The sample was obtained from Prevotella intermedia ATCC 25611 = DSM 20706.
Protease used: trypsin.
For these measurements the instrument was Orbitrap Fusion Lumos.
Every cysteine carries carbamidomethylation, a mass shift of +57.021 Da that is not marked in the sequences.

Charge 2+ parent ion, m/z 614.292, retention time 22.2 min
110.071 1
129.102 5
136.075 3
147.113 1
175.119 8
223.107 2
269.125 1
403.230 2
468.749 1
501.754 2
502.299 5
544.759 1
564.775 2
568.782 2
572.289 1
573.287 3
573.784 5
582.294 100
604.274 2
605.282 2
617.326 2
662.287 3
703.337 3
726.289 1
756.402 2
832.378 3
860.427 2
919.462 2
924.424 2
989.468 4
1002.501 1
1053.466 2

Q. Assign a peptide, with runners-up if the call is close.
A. GSM(ox)YRDVVER, probability 99%

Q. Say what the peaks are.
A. immonium Y = 136.075 | y1 = 175.119 | y3 = 403.230 | y7^2 = 468.749 | y4 = 502.299 | p-64^2 = 582.294 | p-18^2 = 605.282 | y5 = 617.326 | b6-64 = 662.287 | b6 = 726.289 | y6-17 = 756.402 | b8-64 = 860.427 | y7-17 = 919.462 | b8 = 924.424 | b9-64 = 989.468 | b9 = 1053.466